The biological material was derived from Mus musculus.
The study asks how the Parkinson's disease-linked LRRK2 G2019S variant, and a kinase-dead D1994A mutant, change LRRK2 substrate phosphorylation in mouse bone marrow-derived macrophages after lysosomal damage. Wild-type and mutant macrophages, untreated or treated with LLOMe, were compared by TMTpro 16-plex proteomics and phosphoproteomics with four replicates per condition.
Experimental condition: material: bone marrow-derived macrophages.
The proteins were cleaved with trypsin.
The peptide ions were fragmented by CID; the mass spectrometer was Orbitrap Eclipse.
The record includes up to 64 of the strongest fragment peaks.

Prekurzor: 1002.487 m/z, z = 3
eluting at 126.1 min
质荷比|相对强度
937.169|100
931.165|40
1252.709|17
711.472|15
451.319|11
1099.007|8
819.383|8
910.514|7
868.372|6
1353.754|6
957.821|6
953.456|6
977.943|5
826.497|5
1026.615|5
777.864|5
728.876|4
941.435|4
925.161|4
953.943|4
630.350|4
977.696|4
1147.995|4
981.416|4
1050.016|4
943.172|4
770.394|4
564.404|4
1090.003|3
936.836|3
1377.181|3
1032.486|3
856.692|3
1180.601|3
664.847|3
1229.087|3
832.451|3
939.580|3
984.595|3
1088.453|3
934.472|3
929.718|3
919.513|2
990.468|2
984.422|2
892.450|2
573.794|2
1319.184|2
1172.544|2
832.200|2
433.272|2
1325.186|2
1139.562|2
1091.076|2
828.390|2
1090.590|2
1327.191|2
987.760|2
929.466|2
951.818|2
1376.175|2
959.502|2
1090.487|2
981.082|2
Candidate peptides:
1) [TMTpro]-QQS[Phospho]TGSDRLS[Phospho]QTPESLDFLK[TMTpro] (confidence 90%)
Calculated mass: 3004.4441 Da; Share of listed intensity explained: 31%; Bonds covered: 11 of 19; Source protein: Unconventional myosin-Ie (Myo1e, E9Q634); Protein positions: 999-1018; Taxon: Mus musculus; Measured neutral mass: 3004.439 Da; Residues whose order the peaks leave open: Q2-S3, T4-D7, R8-Q11, P13-E14
Fragment assignments:
ion	m/z
b1	433.27
y1	451.32
y2	564.40
b8-H3PO4^2+	573.79
b3-H3PO4	630.35
y3	711.47
b11-H3PO4^2+	777.86
y4	826.50
b12-H3PO4^2+	828.39
y13-H3PO4^2+	910.51
y5	939.58
b14-H3PO4^2+	941.44
y13^2+	959.50
b14-H2O^2+	981.42
y6	1026.62
b7	1088.45
b16^2+	1090.49
b17-H3PO4^2+	1099.01
y17^2+	1139.56
b17^2+	1148.00
b18-H3PO4^2+	1172.54
b19-H3PO4^2+	1229.09
y8	1252.71
y9	1353.75